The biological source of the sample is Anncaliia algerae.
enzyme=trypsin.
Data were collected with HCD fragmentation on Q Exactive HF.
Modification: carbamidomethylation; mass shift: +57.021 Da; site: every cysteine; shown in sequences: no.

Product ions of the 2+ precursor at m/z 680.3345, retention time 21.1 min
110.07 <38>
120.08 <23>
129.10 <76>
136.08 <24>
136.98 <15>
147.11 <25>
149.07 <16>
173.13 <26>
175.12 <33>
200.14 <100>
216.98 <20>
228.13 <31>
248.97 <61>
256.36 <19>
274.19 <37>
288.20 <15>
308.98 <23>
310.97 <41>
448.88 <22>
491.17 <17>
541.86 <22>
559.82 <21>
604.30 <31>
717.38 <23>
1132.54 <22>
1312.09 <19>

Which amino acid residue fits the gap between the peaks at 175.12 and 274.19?
Gap of 99.07 observed, consistent with residue mass 99.07 for valine (V).

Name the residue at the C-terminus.
Arginine, R.

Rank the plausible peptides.
  NIYDHLSNEVR 99%

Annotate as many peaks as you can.
y1 = 175.12, y2 = 274.19, y5 = 604.30, y9 = 1132.54, b2 = 228.13, a2 = 200.14, immonium H = 110.07, immonium Y = 136.08